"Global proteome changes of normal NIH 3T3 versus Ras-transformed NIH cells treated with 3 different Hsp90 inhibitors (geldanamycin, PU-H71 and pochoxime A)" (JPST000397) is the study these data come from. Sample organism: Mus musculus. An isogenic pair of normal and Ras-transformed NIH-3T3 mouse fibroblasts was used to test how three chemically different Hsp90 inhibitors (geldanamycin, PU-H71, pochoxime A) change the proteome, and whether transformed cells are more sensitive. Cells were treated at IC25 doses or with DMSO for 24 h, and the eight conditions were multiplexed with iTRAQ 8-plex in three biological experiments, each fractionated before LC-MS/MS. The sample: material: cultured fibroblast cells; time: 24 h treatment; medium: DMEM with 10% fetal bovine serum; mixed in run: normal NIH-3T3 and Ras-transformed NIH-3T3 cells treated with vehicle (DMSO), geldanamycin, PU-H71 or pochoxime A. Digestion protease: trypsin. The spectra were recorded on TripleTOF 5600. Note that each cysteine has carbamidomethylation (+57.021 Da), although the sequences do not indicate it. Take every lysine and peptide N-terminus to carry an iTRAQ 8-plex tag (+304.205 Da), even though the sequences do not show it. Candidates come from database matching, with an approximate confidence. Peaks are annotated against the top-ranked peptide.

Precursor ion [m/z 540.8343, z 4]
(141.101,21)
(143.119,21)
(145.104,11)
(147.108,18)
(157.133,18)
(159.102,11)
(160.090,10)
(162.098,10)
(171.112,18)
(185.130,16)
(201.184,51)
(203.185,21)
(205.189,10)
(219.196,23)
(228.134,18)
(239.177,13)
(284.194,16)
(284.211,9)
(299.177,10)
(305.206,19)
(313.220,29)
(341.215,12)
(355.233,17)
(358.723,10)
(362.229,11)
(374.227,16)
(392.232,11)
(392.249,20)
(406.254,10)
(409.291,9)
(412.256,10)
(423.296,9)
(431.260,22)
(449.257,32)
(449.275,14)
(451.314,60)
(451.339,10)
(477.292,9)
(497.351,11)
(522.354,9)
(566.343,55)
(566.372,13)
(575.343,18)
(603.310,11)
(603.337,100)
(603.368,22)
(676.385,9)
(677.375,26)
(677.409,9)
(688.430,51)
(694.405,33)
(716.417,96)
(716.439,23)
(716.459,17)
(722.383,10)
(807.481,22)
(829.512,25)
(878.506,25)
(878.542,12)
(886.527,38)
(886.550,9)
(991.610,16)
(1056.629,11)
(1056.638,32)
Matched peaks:
- int GL-CO, 143.119
- int IA-CO, 157.133
- int GL, 171.112
- int IA, 185.130
- int GLG, 228.134
- int GIIA, 355.233
- b1, 392.249
- b2-H2O, 431.260
- b2, 449.275
- y1, 451.314
- y2, 566.343
- a4, 575.343
- b4, 603.337
- y3-H2O, 676.385
- y3-NH3, 677.375
- a5, 688.430
- y3, 694.405
- b5, 716.417
- y4, 807.481
- b6, 829.512
- y5, 878.542
- b7, 886.527
- y6, 991.610
- b9, 1056.638
Hits: {"SGPGLIGLGIIALQDK": "almost certain, 99%"}
Error: -2.7 ppm
Intensity explained: 56%
Bond coverage: 13 of 15
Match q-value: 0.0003
Order taken from the database: P3-G4, L8-G9